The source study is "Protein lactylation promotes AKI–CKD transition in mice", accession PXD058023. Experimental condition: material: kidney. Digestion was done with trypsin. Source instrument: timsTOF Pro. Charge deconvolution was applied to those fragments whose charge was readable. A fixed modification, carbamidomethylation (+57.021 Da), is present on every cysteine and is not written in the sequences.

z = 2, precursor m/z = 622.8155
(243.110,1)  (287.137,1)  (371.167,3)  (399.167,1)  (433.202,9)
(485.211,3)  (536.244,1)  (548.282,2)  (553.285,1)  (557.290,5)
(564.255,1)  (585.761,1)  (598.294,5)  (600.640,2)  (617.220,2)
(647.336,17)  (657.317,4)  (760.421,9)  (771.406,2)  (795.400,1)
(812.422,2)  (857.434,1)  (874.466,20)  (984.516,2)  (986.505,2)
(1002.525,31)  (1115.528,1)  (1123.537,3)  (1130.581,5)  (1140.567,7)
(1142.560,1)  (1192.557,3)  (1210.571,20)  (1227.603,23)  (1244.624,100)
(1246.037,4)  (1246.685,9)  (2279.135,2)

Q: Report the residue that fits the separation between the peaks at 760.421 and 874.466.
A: The interval measures 114.045 and matches asparagine (N), residue mass 114.043.

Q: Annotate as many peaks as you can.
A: b2 243.110, y2-NH3 287.137, b3 371.167, y3 433.202, b4 485.211, y8-NH3++ 557.290, b5 598.294, y4 647.336, y5 760.421, b6-NH3 795.400, b6 812.422, y6-NH3 857.434, y6 874.466, y7-H2O 984.516, y7 1002.525, y8 1130.581, parent 1244.624

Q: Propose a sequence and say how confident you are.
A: NQQNIK[hydroxyisobutyryl]EER [fairly confident, 90%]

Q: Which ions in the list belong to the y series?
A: y3, y4, y5, y6, y7 and y8.